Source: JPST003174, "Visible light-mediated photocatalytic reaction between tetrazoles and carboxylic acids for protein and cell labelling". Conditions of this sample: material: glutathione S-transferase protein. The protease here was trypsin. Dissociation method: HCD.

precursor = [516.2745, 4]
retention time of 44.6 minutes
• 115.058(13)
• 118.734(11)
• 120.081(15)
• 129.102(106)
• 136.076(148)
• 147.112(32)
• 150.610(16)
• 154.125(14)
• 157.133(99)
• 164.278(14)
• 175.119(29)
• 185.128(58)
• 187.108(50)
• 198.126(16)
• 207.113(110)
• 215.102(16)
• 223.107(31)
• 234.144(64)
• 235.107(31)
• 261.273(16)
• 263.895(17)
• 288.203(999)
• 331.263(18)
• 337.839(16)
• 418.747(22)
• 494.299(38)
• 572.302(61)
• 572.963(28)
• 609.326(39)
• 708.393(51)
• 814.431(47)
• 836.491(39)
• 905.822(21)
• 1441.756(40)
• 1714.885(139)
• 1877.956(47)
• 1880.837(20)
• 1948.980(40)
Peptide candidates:
- IAYSK(cm)DFETLKVDFLSK: fair
Measured neutral mass: 2061.069 Da
Peak annotations:
• 115.058(13) [unassigned]
• 118.734(11) [unassigned]
• 120.081(15) [F immonium]
• 129.102(106) [y1-H2O]
• 136.076(148) [Y immonium]
• 147.112(32) [y1]
• 150.610(16) [unassigned]
• 154.125(14) [unassigned]
• 157.133(99) [a2]
• 164.278(14) [unassigned]
• 175.119(29) [unassigned]
• 185.128(58) [b2]
• 187.108(50) [unassigned]
• 198.126(16) [unassigned]
• 207.113(110) [unassigned]
• 215.102(16) [unassigned]
• 223.107(31) [unassigned]
• 234.144(64) [y2]
• 235.107(31) [unassigned]
• 261.273(16) [unassigned]
• 263.895(17) [unassigned]
• 288.203(999) [unassigned]
• 331.263(18) [unassigned]
• 337.839(16) [unassigned]
• 418.747(22) [y7 2+]
• 494.299(38) [y4]
• 572.302(61) [y14 3+]
• 572.963(28) [unassigned]
• 609.326(39) [y5]
• 708.393(51) [y6]
• 814.431(47) [y13 2+]
• 836.491(39) [y7]
• 905.822(21) [unassigned]
• 1441.756(40) [y12]
• 1714.885(139) [y14]
• 1877.956(47) [y15]
• 1880.837(20) [unassigned]
• 1948.980(40) [y16]